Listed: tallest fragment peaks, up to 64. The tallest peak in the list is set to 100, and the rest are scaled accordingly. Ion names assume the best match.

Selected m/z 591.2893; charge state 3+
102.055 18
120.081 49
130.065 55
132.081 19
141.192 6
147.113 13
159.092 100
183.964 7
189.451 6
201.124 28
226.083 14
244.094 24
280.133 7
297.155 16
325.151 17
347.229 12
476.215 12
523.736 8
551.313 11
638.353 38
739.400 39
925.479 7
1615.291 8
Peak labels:
imm(W): 159.092
imm(F): 120.081
y7: 739.400
y6: 638.353
internal TV: 201.124
b2: 244.094
a1: 102.055
b3-H2O: 325.151
b2-H2O: 226.083
y1: 147.113
y3: 347.229
internal NVFD: 476.215
y5: 551.313
y8: 925.479
Plausible peptides:
1. ENVFDLEWTSGFTVK [99%]
Elemental formula: C82H118N18O26 | Calculated monoisotopic mass: 1770.8465 Da | Residues whose order the peaks leave open: E1-N2, V3-E7, G11-F12, T13-V14

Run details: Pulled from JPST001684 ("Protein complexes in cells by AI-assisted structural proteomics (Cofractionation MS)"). Source organism: Bacillus subtilis subsp. subtilis str. 168. Sample details: strain: 168. The digest was prepared with trypsin. The measurements were made on Q Exactive.